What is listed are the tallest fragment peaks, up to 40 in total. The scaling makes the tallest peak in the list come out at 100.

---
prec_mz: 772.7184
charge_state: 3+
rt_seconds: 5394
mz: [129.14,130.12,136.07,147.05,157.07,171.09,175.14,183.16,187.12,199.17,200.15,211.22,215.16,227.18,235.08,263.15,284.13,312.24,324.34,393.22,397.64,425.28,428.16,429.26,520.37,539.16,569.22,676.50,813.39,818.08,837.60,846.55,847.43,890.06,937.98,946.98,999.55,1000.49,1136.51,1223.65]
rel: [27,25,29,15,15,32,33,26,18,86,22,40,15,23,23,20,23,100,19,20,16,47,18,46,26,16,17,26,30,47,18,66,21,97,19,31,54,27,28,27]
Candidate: TPLIISGPADGASHWYQEFAR - very strong, 99%
Modified residues: none; Elemental formula: C106H154N28O31; Theoretical neutral mass: 2315.1335 Da; Error: -0.0 ppm; Bonds covered: 13 of 20; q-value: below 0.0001; Source protein: Protein translocase subunit SecA 1 (secA1, P71533); Location: 217-237; Taxon: Mycolicibacterium smegmatis; Observed mass: 2315.133 Da; Order not fixed by the main ion series: T1-P2, P8-D10, G11-A12, Y16-E18, F19-A20
Fragment ions: immonium Y at 136.07, a2+ at 171.09, y1+ at 175.14, b2+ at 199.17, a3+ at 284.13, b3+ at 312.24, y3+ at 393.22, b4+ at 425.28, b5-H2O+ at 520.37, y11++ at 676.50, y6+ at 813.39, y14++ at 818.08, y15-H2O++ at 837.60, y15++ at 846.55, y16++ at 890.06, y7+ at 999.55, y7+ isotope at 1000.49, y8+ at 1136.51, y9+ at 1223.65

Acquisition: The sample comes from Mycolicibacterium smegmatis. Conditions of this sample: material: whole cells; medium: Middlebrook 7H9; time: mid-exponential phase (OD600 0.8); genotype: wild type. Cleaved with trypsin. Instrument | Orbitrap Fusion. Expect fragment mass errors of up to 0.5 m/z.